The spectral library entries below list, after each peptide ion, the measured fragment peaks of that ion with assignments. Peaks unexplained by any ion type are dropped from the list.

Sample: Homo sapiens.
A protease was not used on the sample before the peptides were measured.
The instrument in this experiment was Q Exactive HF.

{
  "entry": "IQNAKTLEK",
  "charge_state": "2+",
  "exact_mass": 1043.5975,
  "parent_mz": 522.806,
  "msms": [[1044.606,740,"p"],[931.523,379,"y8"],[898.494,26,"b8"],[803.463,972,"y7"],[786.440,70,"y7-NH3"],[689.419,152,"y6"],[618.386,104,"y5"],[490.288,113,"y4"],[472.279,23,"y4-H2O"],[415.230,48,"int(NAKT)"],[389.239,55,"y3"],[356.192,47,"b3"],[276.156,66,"y2"],[258.145,63,"y2-H2O"],[243.109,48,"int(QN)"],[242.150,310,"b2"],[225.124,104,"b2-NH3"],[147.113,222,"y1"],[130.087,113,"y1-NH3"],[129.103,236,"y1-H2O"],[101.071,20,"imm. Q"],[86.097,1000,"imm. L/I"],[84.081,120,"imm. K-NH3"],[84.045,33,"imm. E-H2O"]]
}
P(correct): 0.99

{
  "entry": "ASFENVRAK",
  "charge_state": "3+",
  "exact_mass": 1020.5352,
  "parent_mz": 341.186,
  "msms": [[863.475,290,"y7"],[716.404,977,"y6"],[699.383,56,"y6-NH3"],[698.394,72,"y6-H2O"],[587.362,888,"y5"],[570.335,111,"y5-NH3"],[475.756,40,"y8(2+)"],[473.320,171,"y4"],[374.251,117,"y3"],[349.701,107,"y6-H2O(2+)"],[277.118,48,"int(FE)"],[249.124,266,"int(FE-CO)"],[235.108,128,"int(SF)"],[207.113,801,"int(SF-CO)"],[159.077,134,"b2"],[147.113,38,"y1"],[130.087,45,"y1-NH3"],[129.103,183,"y1-H2O"],[120.081,1000,"imm. F"],[84.081,270,"imm. K-NH3"]]
}
P(correct): 0.99

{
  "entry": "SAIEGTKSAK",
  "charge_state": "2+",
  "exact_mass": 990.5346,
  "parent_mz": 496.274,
  "msms": [[991.547,372,"p"],[904.515,118,"y9"],[833.474,905,"y8"],[720.389,728,"y7"],[702.379,169,"y7-H2O"],[591.345,665,"y6"],[433.277,36,"y4"],[305.182,88,"y3"],[272.161,136,"b3"],[243.134,95,"int(IE)"],[215.139,88,"int(IE-CO)"],[159.077,283,"b2"],[147.113,161,"y1"],[130.086,61,"y1-NH3"],[129.102,213,"y1-H2O"],[86.097,1000,"imm. L/I"],[84.081,105,"imm. K-NH3"]]
}
P(correct): 0.99

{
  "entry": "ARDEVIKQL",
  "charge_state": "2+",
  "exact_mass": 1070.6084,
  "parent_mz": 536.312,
  "msms": [[940.523,423,"b8"],[812.462,1000,"b7"],[684.365,658,"b6"],[656.371,254,"a6"],[571.284,202,"b5"],[527.801,77,"p-NH3(2+)"],[472.216,92,"b4"],[461.759,271,"b8-H2O(2+)"],[388.255,48,"y3"],[260.161,69,"y2"],[243.134,284,"y2-NH3"],[242.150,266,"y2-H2O"],[228.147,43,"b2"],[101.072,205,"imm. Q"],[86.097,163,"imm. L/I"],[84.045,52,"imm. E-H2O"]]
}
P(correct): 0.99